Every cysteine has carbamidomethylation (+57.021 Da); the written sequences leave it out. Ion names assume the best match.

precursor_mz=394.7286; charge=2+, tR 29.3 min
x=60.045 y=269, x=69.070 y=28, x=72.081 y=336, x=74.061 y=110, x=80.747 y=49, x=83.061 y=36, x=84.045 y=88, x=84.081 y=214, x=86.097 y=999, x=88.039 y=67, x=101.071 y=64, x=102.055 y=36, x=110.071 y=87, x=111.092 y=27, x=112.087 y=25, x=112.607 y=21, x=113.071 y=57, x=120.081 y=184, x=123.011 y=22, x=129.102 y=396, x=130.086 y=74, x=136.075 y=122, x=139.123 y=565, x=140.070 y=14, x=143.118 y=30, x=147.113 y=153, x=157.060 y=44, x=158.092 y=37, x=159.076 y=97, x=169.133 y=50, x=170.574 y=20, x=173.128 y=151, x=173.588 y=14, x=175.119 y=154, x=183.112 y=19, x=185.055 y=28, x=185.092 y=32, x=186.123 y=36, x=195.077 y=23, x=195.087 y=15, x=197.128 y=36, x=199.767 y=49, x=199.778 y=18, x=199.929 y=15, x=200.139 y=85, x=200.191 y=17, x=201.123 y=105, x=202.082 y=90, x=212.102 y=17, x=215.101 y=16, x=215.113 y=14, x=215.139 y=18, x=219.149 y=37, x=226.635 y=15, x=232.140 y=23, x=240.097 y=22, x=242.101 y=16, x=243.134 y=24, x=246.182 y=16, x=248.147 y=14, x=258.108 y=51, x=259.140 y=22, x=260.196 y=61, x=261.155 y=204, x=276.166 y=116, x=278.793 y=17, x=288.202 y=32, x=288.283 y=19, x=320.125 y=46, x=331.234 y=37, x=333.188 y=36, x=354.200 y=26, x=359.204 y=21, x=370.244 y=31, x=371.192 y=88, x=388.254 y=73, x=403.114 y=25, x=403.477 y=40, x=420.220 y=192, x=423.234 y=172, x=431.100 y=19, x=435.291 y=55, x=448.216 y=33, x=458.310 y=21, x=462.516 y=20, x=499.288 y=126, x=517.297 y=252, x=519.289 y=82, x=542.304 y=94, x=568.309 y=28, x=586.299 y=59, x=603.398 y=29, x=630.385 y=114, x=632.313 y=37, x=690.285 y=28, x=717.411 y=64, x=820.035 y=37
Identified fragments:
60.045 immonium S
84.045 immonium E-H2O
84.081 immonium K-NH3
86.097 immonium L/I
101.071 immonium Q
102.055 immonium E
129.102 y1-H2O
130.086 y1-NH3
147.113 y1
159.076 b2
260.196 y2
370.244 y3-H2O
371.192 internal LEQ
388.254 y3
499.288 y4-H2O
517.297 y4
630.385 y5
717.411 y6
Possible peptides: {"ASLEQLK": "99%"}
Matched intensity: 41% | Bonds covered: 6 of 6 | Source protein: Acetyl-CoA hydrolase (G4V5J1) | Precursor neutral mass: 787.443 Da

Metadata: The biological source of the sample is Schistosoma mansoni. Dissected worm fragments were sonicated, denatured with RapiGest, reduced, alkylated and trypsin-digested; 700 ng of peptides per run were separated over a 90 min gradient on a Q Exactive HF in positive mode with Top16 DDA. Enzyme used for proteolysis: trypsin. MS/MS acquired on Q Exactive HF.